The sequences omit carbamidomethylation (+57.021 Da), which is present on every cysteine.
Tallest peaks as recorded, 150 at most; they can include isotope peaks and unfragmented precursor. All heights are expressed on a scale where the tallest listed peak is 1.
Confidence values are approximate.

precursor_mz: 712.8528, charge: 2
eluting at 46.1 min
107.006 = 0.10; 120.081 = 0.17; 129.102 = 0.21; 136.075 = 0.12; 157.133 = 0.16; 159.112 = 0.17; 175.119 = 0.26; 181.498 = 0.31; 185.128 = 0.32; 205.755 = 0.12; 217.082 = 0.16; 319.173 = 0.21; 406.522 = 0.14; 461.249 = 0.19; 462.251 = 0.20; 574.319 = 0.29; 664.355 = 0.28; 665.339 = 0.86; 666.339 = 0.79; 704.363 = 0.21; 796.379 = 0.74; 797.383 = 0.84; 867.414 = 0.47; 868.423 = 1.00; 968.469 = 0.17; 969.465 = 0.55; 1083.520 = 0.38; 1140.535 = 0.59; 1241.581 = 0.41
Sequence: LATGNTAMGFAAGSR - confident
Formula: C59H97N19O20S; Calculated monoisotopic mass: 1423.6878 Da; Precursor error: +2.3 ppm; Explained intensity: 34%; From protein: Cysteine repeat modular protein B (TGRH88_015880, A0A7J6KC99); Observed mass: 1423.691 Da
Annotated peaks: 665.34 -> y7+; 796.38 -> y8+; 867.41 -> y9+; 185.13 -> b2+; 175.12 -> y1+; 319.17 -> y3+; 461.25 -> y5+; 968.47 -> y10+; 120.08 -> F immonium; 157.13 -> a2+

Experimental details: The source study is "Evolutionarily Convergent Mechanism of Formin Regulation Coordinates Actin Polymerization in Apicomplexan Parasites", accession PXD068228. Sample organism: Toxoplasma gondii ME49. Digestion protease: trypsin. Acquired on Orbitrap Eclipse.